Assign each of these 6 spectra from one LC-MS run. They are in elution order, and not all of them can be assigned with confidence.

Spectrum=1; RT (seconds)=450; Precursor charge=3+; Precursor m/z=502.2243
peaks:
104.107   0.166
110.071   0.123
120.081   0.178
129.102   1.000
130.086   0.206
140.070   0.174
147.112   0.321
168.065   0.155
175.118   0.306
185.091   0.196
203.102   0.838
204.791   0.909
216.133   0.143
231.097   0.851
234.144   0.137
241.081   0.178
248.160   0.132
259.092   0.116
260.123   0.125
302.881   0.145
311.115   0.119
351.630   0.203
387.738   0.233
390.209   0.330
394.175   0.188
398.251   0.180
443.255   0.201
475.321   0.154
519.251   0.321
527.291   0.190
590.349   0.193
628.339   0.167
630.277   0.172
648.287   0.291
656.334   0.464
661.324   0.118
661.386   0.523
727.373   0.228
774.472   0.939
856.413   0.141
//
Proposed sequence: KKEFDISQQNSK + an iron(III) ion in place of three protons (+52.911 Da) (site open)
Estimated confidence: low, 40%
Marked peaks: 129.102 is b2²⁺, 147.112 is y1, 130.086 is y1-NH3, 120.081 is imm(F), 216.133 is y2-H2O, 234.144 is y2

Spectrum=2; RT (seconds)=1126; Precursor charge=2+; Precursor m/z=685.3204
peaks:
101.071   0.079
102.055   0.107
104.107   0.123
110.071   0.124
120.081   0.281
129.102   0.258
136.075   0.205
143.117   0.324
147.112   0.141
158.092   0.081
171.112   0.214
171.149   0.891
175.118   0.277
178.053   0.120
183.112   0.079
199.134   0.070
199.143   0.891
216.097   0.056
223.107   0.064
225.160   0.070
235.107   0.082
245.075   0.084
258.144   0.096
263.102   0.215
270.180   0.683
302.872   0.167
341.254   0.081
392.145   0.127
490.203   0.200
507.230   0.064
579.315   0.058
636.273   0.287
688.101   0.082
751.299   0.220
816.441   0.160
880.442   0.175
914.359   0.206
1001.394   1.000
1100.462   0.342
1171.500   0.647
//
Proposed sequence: VVAVSYDEW[Dioxidation]NR
Estimated confidence: high, 90%
PTMs: dioxidation on W9 | Bonds covered: 8 of 10 | From protein: Glycogen debranching enzyme (Agl, F8VPN4) | Residues: 1319-1329 | Protein's organism: Mus musculus | Order taken from the database: W9-N10
Marked peaks: 1001.394 is y7, 171.149 is a2, 199.143 is b2, 270.180 is b3, 1171.500 is y9, 1100.462 is y8, 143.117 is VA-CO internal, 636.273 is y4, 175.118 is y1, 751.299 is y5, 171.112 is VA internal, 914.359 is y6, 136.075 is imm(Y), 490.203 is y3-NH3, 102.055 is imm(E), 258.144 is AVS internal, 245.075 is DE internal, 158.092 is y1-NH3, 507.230 is y3

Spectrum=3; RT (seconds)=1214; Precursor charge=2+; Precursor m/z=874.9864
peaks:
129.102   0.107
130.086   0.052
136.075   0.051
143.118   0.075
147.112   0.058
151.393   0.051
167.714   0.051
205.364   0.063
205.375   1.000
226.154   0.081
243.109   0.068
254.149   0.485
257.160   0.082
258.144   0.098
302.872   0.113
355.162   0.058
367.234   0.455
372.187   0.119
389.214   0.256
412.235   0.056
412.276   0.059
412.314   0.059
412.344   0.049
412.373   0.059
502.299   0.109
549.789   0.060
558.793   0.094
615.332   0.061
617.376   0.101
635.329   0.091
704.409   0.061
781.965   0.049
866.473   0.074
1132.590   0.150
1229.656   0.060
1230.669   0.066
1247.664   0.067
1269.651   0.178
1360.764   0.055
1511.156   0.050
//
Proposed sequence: [Delta:H(2)C(2)]-VQLLHSQNTSLINQK
Estimated confidence: high, 85%
PTMs: an acetaldehyde adduct on the N-terminus | Bonds covered: 8 of 14 | Order taken from the database: V1-Q2, Q7-L11, N13-Q14
Marked peaks: 254.149 is b2, 367.234 is b3, 389.214 is y3, 1269.651 is y11, 1132.590 is y10, 372.187 is y3-NH3, 502.299 is y4, 129.102 is y1-H2O, 617.376 is b5, 258.144 is y2-NH3, 558.793 is b10-H2O²⁺, 635.329 is y11²⁺, 257.160 is y2-H2O, 226.154 is a2, 866.473 is prec-NH3²⁺, 243.109 is QN internal, 1247.664 is b11, 1230.669 is b11-H2O iso1, 615.332 is b11-H2O²⁺, 704.409 is b6, 1229.656 is b11-H2O, 147.112 is y1, 1360.764 is b12, 130.086 is y1-NH3

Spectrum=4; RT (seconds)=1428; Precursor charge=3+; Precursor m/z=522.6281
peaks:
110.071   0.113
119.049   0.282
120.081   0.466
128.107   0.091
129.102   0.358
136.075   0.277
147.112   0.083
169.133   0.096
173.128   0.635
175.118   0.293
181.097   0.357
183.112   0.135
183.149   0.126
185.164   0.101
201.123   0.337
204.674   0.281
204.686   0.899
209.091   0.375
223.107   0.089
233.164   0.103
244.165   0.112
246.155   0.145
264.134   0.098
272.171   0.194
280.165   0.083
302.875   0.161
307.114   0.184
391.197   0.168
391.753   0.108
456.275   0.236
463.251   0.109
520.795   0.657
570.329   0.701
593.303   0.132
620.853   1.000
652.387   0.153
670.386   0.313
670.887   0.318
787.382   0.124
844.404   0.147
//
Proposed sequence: EPVTVQ[Deamidated]EILQRPR
Estimated confidence: very high, 99%
PTMs: deamidation on Q6 | Bonds covered: 8 of 12 | From protein: Myosin-binding protein C, cardiac-type (Mybpc3, O70468) | Residues: 956-968 | Protein's organism: Mus musculus | Order taken from the database: E1-P2, I8-R11
Marked peaks: 620.853 is y10²⁺, 570.329 is y9²⁺, 520.795 is y8²⁺, 209.091 is b2-H2O, 670.887 is y11²⁺ iso1, 670.386 is y11²⁺, 175.118 is y1, 456.275 is y7²⁺, 272.171 is y2, 652.387 is y5-NH3, 391.753 is y6²⁺

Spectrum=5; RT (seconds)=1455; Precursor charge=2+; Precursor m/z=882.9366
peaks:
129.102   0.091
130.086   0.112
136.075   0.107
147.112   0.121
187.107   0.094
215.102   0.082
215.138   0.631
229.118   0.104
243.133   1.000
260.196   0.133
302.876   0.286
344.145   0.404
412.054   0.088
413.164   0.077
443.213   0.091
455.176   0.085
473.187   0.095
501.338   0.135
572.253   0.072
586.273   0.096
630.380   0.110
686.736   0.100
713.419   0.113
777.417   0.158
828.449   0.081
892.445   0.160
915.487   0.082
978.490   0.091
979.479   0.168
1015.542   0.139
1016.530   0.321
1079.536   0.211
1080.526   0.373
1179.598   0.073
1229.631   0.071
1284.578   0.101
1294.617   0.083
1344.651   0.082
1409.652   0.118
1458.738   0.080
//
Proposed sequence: LELDDVTSN[Deamidated]M[Oxidation]EQIIK
Estimated confidence: high, 90%
PTMs: deamidation on N9 and oxidation on M10 | Bonds covered: 12 of 14 | Order taken from the database: L1-E2, Q12-I13
Marked peaks: 243.133 is b2, 215.138 is a2, 344.145 is LDD internal, 1080.526 is y9, 1016.530 is y9-CH4SO, 979.479 is y8, 892.445 is y7, 777.417 is y6, 501.338 is y4, 260.196 is y2, 147.112 is y1, 1409.652 is y12, 713.419 is y6-CH4SO, 130.086 is y1-NH3, 630.380 is y5, 229.118 is LD internal, 586.273 is b5, 473.187 is ELDD internal, 187.107 is DV-CO internal, 443.213 is LDDV internal, 129.102 is y1-H2O, 1294.617 is y11, 215.102 is DV internal, 828.449 is y7-CH4SO, 1458.738 is y13-CH4SO, 1179.598 is y10

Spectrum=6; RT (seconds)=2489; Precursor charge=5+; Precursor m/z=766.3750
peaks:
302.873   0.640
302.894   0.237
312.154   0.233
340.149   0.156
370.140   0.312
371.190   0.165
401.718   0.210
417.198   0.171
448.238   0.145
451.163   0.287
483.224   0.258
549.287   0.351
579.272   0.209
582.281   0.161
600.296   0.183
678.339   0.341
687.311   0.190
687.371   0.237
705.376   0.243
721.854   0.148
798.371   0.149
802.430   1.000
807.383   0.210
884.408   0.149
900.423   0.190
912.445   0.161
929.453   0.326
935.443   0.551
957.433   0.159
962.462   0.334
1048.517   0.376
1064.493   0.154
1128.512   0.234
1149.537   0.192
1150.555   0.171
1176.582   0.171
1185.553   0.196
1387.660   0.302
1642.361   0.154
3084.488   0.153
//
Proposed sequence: VGSVQELSELSETVLETLHDAM[Oxidation]HETLC[Carbamidomethyl]PGVTDVSK selected as M+1
Estimated confidence: high, 85%
PTMs: oxidation on M22 and carbamidomethylation on C27 | Bonds covered: 10 of 34 | From protein: Collagen alpha-3(VI) chain (Col6a3, E9PWQ3) | Residues: 1796-1830 | Protein's organism: Mus musculus | Order taken from the database: V1-E6, L7-E9, L10-L15, E16-M22, H23-E24, T25-L26, G29-V30, D32-K35
Marked peaks: 802.430 is y8, 549.287 is y5, 962.462 is y9, 929.453 is b9, 705.376 is y7, 687.371 is y7-H2O, 1128.512 is y20²⁺, 401.718 is y8²⁺, 600.296 is b6, 417.198 is SELS internal, 1176.582 is y11, 371.190 is QEL internal, 582.281 is b6-H2O, 721.854 is y13²⁺, 448.238 is y4

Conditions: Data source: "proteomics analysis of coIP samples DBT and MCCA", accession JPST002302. Species sampled: Mus musculus. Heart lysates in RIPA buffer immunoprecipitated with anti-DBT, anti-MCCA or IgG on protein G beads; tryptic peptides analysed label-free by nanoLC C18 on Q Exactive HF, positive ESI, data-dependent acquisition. Sample details: treatment: anti-MCCA antibody pull-down. Cleavage enzyme: trypsin. The experiment used HCD for fragmentation.